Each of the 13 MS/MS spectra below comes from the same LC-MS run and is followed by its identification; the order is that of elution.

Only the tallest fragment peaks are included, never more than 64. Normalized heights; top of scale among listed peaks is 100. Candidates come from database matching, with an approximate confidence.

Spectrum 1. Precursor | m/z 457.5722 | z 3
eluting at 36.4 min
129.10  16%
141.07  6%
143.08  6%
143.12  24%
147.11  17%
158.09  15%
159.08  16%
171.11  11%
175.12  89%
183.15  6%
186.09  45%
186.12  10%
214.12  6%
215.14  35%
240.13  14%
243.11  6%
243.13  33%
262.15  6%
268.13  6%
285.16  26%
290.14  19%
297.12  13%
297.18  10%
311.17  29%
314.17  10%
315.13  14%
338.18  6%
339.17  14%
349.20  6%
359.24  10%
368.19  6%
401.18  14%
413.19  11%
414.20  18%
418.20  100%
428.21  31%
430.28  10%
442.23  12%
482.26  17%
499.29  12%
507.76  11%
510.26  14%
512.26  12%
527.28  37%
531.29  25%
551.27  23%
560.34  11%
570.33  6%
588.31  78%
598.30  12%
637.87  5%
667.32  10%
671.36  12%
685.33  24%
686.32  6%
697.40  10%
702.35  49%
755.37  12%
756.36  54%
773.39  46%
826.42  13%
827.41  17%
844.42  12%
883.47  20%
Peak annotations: 418.20 is y3 | 175.12 is y1 | 588.31 is y5 | 756.36 is y7-NH3 | 702.35 is y6 | 773.39 is y7 | 186.09 is AN internal | 527.28 is b5 | 215.14 is a2 | 243.13 is b2 | 428.21 is b4 | 285.16 is ANV internal | 531.29 is y4 | 685.33 is y6-NH3 | 143.12 is VA-CO internal | 290.14 is y2 | 414.20 is EANV internal | 158.09 is y1-NH3 | 510.26 is b5-NH3 | 315.13 is EAN internal | 401.18 is y3-NH3 | 826.42 is y8-H2O | 297.12 is EAN-H2O internal | 499.29 is a5 | 844.42 is y8 | 171.11 is VA internal | 314.17 is b3 | 186.12 is NV-CO internal | 243.11 is ANG internal | 214.12 is NV internal | 143.08 is AA internal
Peptide call: LEANVAANGLQDR
Confidence: 99%

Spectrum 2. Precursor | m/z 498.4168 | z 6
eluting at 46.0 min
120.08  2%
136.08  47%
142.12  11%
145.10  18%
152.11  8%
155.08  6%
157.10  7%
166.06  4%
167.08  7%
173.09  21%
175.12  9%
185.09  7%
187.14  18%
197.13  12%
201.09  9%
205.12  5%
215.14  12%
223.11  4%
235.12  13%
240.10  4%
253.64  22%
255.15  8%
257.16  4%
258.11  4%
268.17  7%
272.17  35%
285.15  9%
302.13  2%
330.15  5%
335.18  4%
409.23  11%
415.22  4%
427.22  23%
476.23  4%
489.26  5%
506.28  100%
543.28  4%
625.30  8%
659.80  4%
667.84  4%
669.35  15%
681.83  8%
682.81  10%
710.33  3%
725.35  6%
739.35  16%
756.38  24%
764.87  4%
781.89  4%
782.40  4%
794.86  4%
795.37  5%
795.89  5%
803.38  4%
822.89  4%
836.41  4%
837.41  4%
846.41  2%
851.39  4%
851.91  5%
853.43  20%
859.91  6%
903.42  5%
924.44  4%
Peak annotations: 506.28 is y4 | 136.08 is Imm-Y | 272.17 is y2 | 756.38 is y6 | 427.22 is y7++ | 253.64 is y4++ | 173.09 is TA internal | 853.43 is y7 | 187.14 is a2 | 145.10 is TA-CO internal | 739.35 is y6-NH3 | 669.35 is y5 | 235.12 is PH internal | 197.13 is b2-H2O | 215.14 is b2 | 409.23 is y3 | 175.12 is y1 | 285.15 is y7+++ | 201.09 is AE internal | 255.15 is y2-NH3 | 185.09 is PS internal | 157.10 is VG internal | 167.08 is PS-H2O internal | 268.17 is b3-H2O | 155.08 is TA-H2O internal | 205.12 is y3++ | 489.26 is y4-NH3 | 415.22 is b4 | 258.11 is EQ internal | 240.10 is EQ-H2O internal | 335.18 is y5++ | 543.28 is b5 | 836.41 is y7-NH3 | 476.23 is DGFR internal | 120.08 is Imm-F | 302.13 is TAE internal
Peptide call: LTAEQLDGFRQEHSHVGGGLPSYPHPR
Confidence: 90%

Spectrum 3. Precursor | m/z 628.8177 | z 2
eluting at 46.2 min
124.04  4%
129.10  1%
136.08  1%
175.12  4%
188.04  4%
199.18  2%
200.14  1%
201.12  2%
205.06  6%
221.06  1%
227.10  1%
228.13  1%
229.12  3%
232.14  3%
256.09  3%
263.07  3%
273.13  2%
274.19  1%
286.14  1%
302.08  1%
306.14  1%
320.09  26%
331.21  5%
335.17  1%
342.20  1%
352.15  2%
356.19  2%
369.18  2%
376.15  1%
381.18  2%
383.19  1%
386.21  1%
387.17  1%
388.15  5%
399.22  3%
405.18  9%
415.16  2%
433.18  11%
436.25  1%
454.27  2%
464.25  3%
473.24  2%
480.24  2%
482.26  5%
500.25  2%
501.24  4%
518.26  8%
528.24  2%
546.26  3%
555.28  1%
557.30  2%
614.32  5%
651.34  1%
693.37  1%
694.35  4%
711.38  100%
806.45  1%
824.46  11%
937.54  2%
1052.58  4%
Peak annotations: 711.38 is y7 | 320.09 is b3 | 433.18 is b4 | 824.46 is y8 | 405.18 is a4 | 518.26 is a5 | 205.06 is b2 | 482.26 is b5-CH4SO | 331.21 is y3 | 614.32 is y6 | 1052.58 is y10 | 694.35 is y7-NH3 | 175.12 is y1 | 546.26 is b5 | 256.09 is b3-CH4SO | 232.14 is y2 | 263.07 is M(+15.99)D internal | 229.12 is DL internal | 356.19 is y7++ | 557.30 is y5 | 369.18 is b4-CH4SO | 415.16 is b4-H2O | 937.54 is y9 | 201.12 is DL-CO internal | 381.18 is PGPE internal | 528.24 is b5-H2O | 480.24 is PGPEV internal | 302.08 is b3-H2O | 286.14 is EVG internal | 376.15 is M(+15.99)DL internal | 383.19 is GPEV internal | 806.45 is y8-H2O | 342.20 is DLL internal | 693.37 is y7-H2O | 227.10 is PE internal
Peptide call: GM(+15.99)DLLPGPEVGR
Confidence: 99%

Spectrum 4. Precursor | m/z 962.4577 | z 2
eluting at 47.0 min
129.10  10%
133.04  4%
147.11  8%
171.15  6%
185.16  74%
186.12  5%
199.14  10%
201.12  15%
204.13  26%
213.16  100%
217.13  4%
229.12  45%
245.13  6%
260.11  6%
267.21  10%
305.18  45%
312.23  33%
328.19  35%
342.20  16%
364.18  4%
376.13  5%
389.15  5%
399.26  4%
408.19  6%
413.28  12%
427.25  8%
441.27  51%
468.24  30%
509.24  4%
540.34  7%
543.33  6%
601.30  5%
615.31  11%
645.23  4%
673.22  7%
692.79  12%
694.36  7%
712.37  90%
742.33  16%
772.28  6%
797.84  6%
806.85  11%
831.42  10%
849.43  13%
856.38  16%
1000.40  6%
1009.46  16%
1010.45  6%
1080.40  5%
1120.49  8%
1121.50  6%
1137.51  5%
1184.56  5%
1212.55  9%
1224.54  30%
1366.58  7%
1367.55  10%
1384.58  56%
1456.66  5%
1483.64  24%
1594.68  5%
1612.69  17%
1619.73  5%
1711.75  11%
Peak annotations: 213.16 is b2 | 712.37 is y6 | 185.16 is a2 | 1384.58 is y11 | 441.27 is b4 | 229.12 is VE internal | 305.18 is y3 | 328.19 is VVE internal | 312.23 is b3 | 1224.54 is y10 | 468.24 is y4 | 204.13 is y2 | 1483.64 is y12 | 1612.69 is y13 | 856.38 is y14++ | 742.33 is y12++ | 1009.46 is y8 | 201.12 is VE-CO internal | 849.43 is y7 | 692.79 is y11++ | 413.28 is a4 | 615.31 is y5 | 806.85 is y13++ | 1711.75 is y14 | 129.10 is y1-H2O | 831.42 is y7-H2O | 199.14 is VV internal | 1367.55 is y11-NH3 | 1212.55 is b10 | 1120.49 is y9-NH3 | 147.11 is y1 | 427.25 is VVEV internal | 540.34 is b5 | 694.36 is y6-H2O | 1010.45 is y8 M+1 | 797.84 is y13-H2O++ | 408.19 is PFY internal | 245.13 is PF internal | 1121.50 is y9-NH3 M+1 | 260.11 is VC(+57.02) internal | 171.15 is VV-CO internal | 1184.56 is a10 | 376.13 is C(+57.02)SQ internal | 1137.51 is y9 | 1456.66 is b12 | 1619.73 is b13 | 1594.68 is y13-H2O | 186.12 is y2-H2O | 389.15 is EVC(+57.02) internal | 133.04 is Imm-C(cam) | 217.13 is PF-CO internal | 509.24 is PFYT internal
Peptide call: IVVEVC(+57.02)SQC(+57.02)HPFYTGK
Confidence: 99%

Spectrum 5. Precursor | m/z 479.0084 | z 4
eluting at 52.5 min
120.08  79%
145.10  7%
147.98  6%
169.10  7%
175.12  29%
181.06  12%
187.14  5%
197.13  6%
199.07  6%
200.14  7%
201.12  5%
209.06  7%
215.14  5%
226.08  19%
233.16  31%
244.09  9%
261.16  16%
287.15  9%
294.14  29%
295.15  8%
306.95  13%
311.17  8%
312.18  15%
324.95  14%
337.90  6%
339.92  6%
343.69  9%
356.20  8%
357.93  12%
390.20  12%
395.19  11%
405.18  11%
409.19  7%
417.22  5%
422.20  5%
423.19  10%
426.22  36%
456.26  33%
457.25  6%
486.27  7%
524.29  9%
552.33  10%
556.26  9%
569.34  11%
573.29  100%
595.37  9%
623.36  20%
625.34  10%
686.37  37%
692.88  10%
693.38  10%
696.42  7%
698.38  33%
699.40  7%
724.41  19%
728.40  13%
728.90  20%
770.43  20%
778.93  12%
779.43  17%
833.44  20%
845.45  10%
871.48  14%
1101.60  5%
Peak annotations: 573.29 is y4 | 120.08 is Imm-F | 686.37 is y5 | 426.22 is y3 | 233.16 is FI-CO internal | 175.12 is y1 | 833.44 is y6 | 728.90 is y12++ M+1 | 226.08 is b2-H2O | 779.43 is y13++ M+1 | 261.16 is FI internal | 312.18 is y2 | 728.40 is y12++ | 778.93 is y13++ | 693.38 is y11++ M+1 | 692.88 is y11++ | 244.09 is b2 | 556.26 is y4-NH3 | 343.69 is y5++ | 287.15 is y4++ | 356.20 is AQR internal | 295.15 is y2-NH3 | 409.19 is y3-NH3 | 169.10 is PA internal | 197.13 is LT-H2O internal | 457.25 is TAQR internal | 417.22 is y6++ | 215.14 is LT internal | 187.14 is LT-CO internal
Peptide call: ENLTAQRPAVFIFNHR
Confidence: 99%

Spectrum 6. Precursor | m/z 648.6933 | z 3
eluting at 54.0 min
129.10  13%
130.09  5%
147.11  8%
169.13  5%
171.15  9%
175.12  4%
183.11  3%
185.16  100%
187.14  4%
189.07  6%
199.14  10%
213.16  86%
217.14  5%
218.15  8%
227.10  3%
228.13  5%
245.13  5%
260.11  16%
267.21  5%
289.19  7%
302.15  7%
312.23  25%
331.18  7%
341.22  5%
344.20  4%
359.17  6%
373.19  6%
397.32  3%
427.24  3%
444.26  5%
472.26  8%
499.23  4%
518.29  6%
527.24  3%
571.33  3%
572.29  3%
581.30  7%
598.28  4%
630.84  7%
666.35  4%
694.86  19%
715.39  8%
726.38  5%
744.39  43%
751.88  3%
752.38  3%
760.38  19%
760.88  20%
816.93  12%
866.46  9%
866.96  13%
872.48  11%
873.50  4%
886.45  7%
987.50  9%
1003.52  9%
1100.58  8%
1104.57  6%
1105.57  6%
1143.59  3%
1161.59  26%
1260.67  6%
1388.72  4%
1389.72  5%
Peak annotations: 185.16 is a2 | 213.16 is b2 | 744.39 is y7 | 1161.59 is y11 | 312.23 is b3 | 760.88 is y15++ M+1 | 760.38 is y15++ | 694.86 is y14++ | 260.11 is MGA internal | 129.10 is y1-H2O | 866.96 is y17++ M+1 | 816.93 is y16++ | 872.48 is y8 | 199.14 is VV internal | 171.15 is VV-CO internal | 1003.52 is y9 | 866.46 is y17++ | 218.15 is y2 | 147.11 is y1 | 581.30 is y11++ | 289.19 is y3 | 630.84 is y12++ | 302.15 is LMG internal | 1260.67 is y12 | 518.29 is y5 | 359.17 is MGAV internal | 1105.57 is y10 M+1 | 373.19 is LMGA internal | 1104.57 is y10 | 189.07 is MG internal | 1389.72 is y14 M+1 | 217.14 is LM-CO internal | 726.38 is y7-H2O | 228.13 is GAV internal | 130.09 is y1-NH3 | 245.13 is LM internal | 666.35 is y13++ | 598.28 is PETQAA internal | 1388.72 is y14 | 344.20 is VLM internal | 1143.59 is y11-H2O | 227.10 is PE internal | 572.29 is y11-H2O++ | 527.24 is PETQA internal | 752.38 is y15-NH3++ M+1 | 751.88 is y15-NH3++
Peptide call: IVVLMGAVGTMKPETQAAK
Confidence: 99%

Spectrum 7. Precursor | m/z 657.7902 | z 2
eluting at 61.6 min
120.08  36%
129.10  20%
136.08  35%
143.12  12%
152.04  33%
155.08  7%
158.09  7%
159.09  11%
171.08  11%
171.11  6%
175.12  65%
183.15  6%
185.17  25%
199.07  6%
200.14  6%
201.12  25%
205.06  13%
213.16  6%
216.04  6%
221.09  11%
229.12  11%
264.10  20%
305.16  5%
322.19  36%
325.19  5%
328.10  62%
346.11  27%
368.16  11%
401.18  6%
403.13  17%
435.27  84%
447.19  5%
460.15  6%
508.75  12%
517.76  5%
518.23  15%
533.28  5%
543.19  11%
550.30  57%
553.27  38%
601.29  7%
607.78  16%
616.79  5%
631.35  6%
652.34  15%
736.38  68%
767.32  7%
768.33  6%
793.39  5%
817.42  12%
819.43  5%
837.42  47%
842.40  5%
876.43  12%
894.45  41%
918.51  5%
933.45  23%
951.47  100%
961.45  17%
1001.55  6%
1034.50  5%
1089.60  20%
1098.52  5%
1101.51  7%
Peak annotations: 951.47 is y8 | 435.27 is y3 | 736.38 is y5 | 175.12 is y1 | 550.30 is y4 | 837.42 is y6 | 894.45 is y7 | 322.19 is y2 | 120.08 is Imm-F | 346.11 is b3-H2O | 201.12 is DL-CO internal | 933.45 is y8-H2O | 403.13 is b4-H2O | 205.06 is M(+15.99)G internal | 876.43 is y7-H2O | 229.12 is DL internal | 159.09 is Imm-W | 158.09 is y1-NH3 | 460.15 is b5-H2O | 199.07 is b2-H2O | 305.16 is y2-NH3 | 1034.50 is y9-CH4SO
Peptide call: ESM(+15.99)GGTWDLFR
Confidence: 99%

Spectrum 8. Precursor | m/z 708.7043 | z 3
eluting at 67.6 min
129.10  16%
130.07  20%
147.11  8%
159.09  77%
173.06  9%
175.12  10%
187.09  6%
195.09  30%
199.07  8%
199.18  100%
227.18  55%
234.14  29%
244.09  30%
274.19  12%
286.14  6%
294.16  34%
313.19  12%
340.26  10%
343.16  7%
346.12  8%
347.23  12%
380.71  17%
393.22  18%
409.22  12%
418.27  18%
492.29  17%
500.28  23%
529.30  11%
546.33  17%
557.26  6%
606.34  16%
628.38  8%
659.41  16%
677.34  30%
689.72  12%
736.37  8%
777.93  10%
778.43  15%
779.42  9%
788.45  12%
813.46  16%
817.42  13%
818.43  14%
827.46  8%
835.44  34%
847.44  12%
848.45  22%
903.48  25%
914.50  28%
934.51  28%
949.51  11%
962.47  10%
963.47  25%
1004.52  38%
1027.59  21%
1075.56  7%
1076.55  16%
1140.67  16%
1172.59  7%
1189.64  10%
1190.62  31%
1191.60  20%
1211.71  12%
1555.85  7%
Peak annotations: 159.09 is Imm-W | 1004.52 is y9 | 835.44 is b9 | 294.16 is b3 | 1190.62 is y10 | 195.09 is b2 | 234.14 is y2 | 934.51 is b10 | 903.48 is y8 | 1191.60 is y10 M+1 | 418.27 is y4 | 393.22 is b4 | 380.71 is b8-H2O++ | 546.33 is y5 | 492.29 is b5 | 659.41 is y6 | 606.34 is b6 | 129.10 is y1-H2O | 778.43 is b8 | 817.42 is b9-H2O | 409.22 is b9-H2O++ | 347.23 is y3 | 313.19 is VVN internal | 788.45 is y7 | 529.30 is y5-NH3 | 779.42 is b8 M+1 | 147.11 is y1 | 346.12 is TDE internal | 1172.59 is y10-H2O
Peptide call: GHVVVNATGVWTDEIQALSK
Confidence: 99%
Likely interfering peptide: ILLLDGLPNYQR, 2+, precursor 707.91. Ions: 175.12 is y1 | 227.18 is b2 | 340.26 is b3 | 677.34 is y5 | 847.44 is y7 | 962.47 is y8 | 1075.56 is y9

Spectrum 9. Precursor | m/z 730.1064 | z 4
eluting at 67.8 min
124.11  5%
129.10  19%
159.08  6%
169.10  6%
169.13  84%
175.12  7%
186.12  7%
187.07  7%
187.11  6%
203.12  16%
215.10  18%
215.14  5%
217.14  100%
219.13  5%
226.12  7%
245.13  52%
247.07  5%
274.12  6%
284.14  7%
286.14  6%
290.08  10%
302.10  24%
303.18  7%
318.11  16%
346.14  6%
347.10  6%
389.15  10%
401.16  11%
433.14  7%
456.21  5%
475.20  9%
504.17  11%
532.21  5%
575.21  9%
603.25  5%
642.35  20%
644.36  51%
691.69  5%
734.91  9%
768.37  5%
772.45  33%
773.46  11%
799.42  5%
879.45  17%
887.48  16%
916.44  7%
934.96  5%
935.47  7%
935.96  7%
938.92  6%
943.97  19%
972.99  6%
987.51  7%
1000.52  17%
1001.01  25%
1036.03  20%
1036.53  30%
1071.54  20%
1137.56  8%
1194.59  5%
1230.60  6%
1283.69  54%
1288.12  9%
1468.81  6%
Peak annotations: 217.14 is a2 | 1283.69 is y11 | 245.13 is b2 | 644.36 is y6 | 772.45 is y7 | 1036.53 is y18++ M+1 | 302.10 is DAD internal | 1036.03 is y18++ | 1071.54 is y19++ | 642.35 is y11++ | 943.97 is y16++ | 215.10 is VD internal | 879.45 is y15++ | 887.48 is y8 | 318.11 is ADM internal | 773.46 is y7 M+1 | 401.16 is VDAD internal | 389.15 is ADMA internal | 290.08 is EC(+57.02) internal | 475.20 is C(+57.02)EGK internal | 734.91 is y13++ | 935.47 is y16-H2O++ M+1 | 186.12 is GK internal | 187.07 is DA internal | 175.12 is y1 | 303.18 is y3 | 433.14 is DADM internal | 284.14 is PW internal | 935.96 is y16-H2O++ M+2 | 187.11 is VD-CO internal | 274.12 is MAA internal | 346.14 is MVD internal | 1468.81 is y13 | 159.08 is DA-CO internal | 347.10 is C(+57.02)EG internal | 286.14 is VDA internal | 532.21 is LEC(+57.02)E internal | 934.96 is y16-H2O++ | 799.42 is y14++ | 1194.59 is y21++ | 247.07 is DM internal
Peptide call: IMVDADMAALEC(+57.02)EGKPWIDKPMIAGR
Confidence: 99%

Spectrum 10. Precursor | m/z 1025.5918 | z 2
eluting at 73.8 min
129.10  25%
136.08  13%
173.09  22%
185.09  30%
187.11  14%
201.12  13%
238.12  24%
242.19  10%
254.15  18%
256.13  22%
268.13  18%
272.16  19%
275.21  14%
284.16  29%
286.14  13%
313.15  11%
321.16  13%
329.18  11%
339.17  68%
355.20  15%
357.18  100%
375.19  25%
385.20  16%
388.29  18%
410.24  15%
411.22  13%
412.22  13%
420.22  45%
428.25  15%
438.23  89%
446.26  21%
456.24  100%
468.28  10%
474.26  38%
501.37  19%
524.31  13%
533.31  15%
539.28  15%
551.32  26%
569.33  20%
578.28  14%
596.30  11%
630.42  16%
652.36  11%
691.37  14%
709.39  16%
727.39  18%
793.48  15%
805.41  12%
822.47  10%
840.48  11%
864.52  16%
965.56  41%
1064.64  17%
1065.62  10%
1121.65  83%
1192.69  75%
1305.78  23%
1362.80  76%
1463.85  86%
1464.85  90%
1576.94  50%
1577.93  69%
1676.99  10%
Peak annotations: 456.24 is b5-H2O | 357.18 is b4-H2O | 1464.85 is y14 M+1 | 1463.85 is y14 | 1121.65 is y10 | 1362.80 is y13 | 1192.69 is y11 | 1577.93 is y15 M+1 | 1576.94 is y15 | 965.56 is y8 | 474.26 is b5 | 129.10 is y1-H2O | 375.19 is b4 | 1305.78 is y12 | 173.09 is b2 | 256.13 is b3-H2O | 446.26 is a5 | 569.33 is b6-H2O | 272.16 is ITG internal | 501.37 is y4 | 254.15 is ITG-H2O internal | 727.39 is b8-H2O | 388.29 is y3 | 1064.64 is y9 | 630.42 is y5 | 864.52 is y7 | 793.48 is y6 | 275.21 is y2 | 201.12 is TV internal | 136.08 is Imm-Y | 840.48 is b9-H2O | 329.18 is AGVT internal | 242.19 is LK internal | 1065.62 is y9 M+1
Peptide call: ATTTVITGLAGVTAYEILKK
Confidence: 99%

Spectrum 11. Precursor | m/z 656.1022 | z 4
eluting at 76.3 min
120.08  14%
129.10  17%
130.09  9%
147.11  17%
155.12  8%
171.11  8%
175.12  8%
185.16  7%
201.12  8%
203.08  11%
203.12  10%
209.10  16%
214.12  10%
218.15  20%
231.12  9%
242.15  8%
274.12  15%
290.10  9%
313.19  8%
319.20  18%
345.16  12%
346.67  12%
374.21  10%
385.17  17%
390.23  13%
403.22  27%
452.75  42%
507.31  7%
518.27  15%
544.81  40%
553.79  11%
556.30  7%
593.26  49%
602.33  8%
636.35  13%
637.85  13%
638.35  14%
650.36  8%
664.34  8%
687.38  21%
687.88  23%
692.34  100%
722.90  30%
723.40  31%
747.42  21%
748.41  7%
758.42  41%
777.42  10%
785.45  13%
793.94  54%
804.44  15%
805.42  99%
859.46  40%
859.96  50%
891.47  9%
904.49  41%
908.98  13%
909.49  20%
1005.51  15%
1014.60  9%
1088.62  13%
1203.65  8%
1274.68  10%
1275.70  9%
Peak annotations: 692.34 is b7 | 805.42 is b8 | 793.94 is y16++ | 859.96 is y17++ M+1 | 593.26 is b6 | 452.75 is b9++ | 758.42 is y15++ | 904.49 is b9 | 859.46 is y17++ | 544.81 is y10++ | 723.40 is y14++ M+1 | 722.90 is y14++ | 403.22 is b8++ | 687.88 is y13++ M+1 | 687.38 is y13++ | 909.49 is y18++ M+1 | 218.15 is y2 | 319.20 is y3 | 385.17 is PTAD internal | 129.10 is y1-H2O | 147.11 is y1 | 209.10 is b2 | 518.27 is b10++ | 274.12 is MAA internal | 120.08 is Imm-F | 638.35 is y12++ M+1 | 637.85 is y12++ | 1088.62 is y10 | 390.23 is y4 | 785.45 is y8 | 908.98 is y18++ | 345.16 is MAAA internal | 346.67 is b7++ | 203.08 is MA internal | 553.79 is b11++ | 203.12 is VM-CO internal | 1274.68 is y12 | 777.42 is a8 | 214.12 is AAA internal | 231.12 is VM internal | 1275.70 is y12 M+1 | 130.09 is y1-NH3 | 1203.65 is y11 | 201.12 is y2-NH3 | 664.34 is a7 | 171.11 is AV internal | 313.19 is AAAV internal | 242.15 is AAV internal | 602.33 is y11++
Peptide call: HAPTADVLVMAAAVADFRPAQVATAK
Confidence: 99%
Likely interfering peptide: SSDLFSQVVNSGPGSFLAR, 3+, precursor 656.66. Ions: 175.12 is y1 | 290.10 is b3 | 650.36 is y6 | 747.42 is y7 | 804.44 is y8 | 891.47 is y9 | 1005.51 is y10

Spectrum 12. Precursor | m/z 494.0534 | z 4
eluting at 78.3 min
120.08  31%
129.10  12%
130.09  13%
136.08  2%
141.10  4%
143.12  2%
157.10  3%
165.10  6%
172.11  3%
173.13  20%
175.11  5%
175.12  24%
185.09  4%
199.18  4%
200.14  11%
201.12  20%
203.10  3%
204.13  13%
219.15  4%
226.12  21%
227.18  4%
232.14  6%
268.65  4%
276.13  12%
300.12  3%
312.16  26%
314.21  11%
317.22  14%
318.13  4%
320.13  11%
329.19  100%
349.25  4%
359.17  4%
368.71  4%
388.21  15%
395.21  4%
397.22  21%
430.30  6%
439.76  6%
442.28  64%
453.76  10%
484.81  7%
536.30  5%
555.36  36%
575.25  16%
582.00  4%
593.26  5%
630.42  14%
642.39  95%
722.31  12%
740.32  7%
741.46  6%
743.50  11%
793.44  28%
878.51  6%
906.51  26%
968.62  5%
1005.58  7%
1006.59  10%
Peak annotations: 793.44 is b7 | 906.51 is b8 | 397.22 is b7++ | 388.21 is b7-H2O++ | 630.42 is y6 | 317.22 is y3 | 204.13 is y2 | 130.09 is y1-NH3 | 129.10 is y1-H2O | 314.21 is LLS internal | 743.50 is y7 | 453.76 is b8++ | 484.81 is y9++ | 1005.58 is b9 | 430.30 is y4 | 878.51 is a8 | 536.30 is b4 | 968.62 is y9 | 395.21 is a3 | 268.65 is b4++ | 368.71 is b6++ | 203.10 is b3-H2O++
Peptide call: RHELLSGLVPQISIILGK
Confidence: 99%
Likely interfering peptide: TTDFGAFVSLLPGR, 3+, precursor 494.26. Ions: 175.12 is y1 | 232.14 is y2 | 318.13 is b3 | 329.19 is y3 | 442.28 is y4 | 555.36 is y5 | 593.26 is b6 | 642.39 is y6 | 740.32 is b7 | 741.46 is y7

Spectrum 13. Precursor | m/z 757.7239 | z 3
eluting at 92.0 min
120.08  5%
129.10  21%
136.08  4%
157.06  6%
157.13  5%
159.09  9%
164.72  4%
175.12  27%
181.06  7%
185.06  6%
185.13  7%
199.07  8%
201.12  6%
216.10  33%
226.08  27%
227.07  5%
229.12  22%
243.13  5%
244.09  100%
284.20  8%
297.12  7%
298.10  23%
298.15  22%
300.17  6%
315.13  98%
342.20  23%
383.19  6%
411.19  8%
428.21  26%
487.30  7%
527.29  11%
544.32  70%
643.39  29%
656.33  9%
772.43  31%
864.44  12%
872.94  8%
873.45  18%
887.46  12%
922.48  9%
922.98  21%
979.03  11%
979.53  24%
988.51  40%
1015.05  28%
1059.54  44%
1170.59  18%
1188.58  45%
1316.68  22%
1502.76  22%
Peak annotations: 244.09 is b2 | 315.13 is b3 | 544.32 is y5 | 1188.58 is y11 | 1059.54 is y10 | 988.51 is y9 | 216.10 is a2 | 772.43 is y7 | 643.39 is y6 | 175.12 is y1 | 226.08 is b2-H2O | 428.21 is b4 | 979.53 is y17++ M+1 | 298.10 is b3-NH3 | 342.20 is LVE internal | 1502.76 is y13 | 229.12 is VE internal | 1316.68 is y12 | 1170.59 is y11-H2O | 887.46 is y8 | 864.44 is b15++ | 527.29 is b5 | 979.03 is y17++ | 922.48 is y16++ | 159.09 is Imm-W | 656.33 is b6 | 872.94 is y15++ | 411.19 is b4-NH3 | 284.20 is ALV internal | 487.30 is y4 | 297.12 is b3-H2O | 185.13 is AL internal | 300.17 is IW internal | 201.12 is VE-CO internal | 243.13 is EI internal | 157.13 is AL-CO internal | 227.07 is b2-NH3
Peptide call: NEALVEIWKEATDEVGQALR
Confidence: 99%

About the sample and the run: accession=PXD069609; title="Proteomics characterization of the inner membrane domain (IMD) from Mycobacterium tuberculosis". Origin (species): Mycobacterium tuberculosis TBR27. Conditions of this sample: material: inner membrane domain fraction; medium: Middlebrook 7H9 with OADC. Digestion protease: trypsin. MS used: Q Exactive.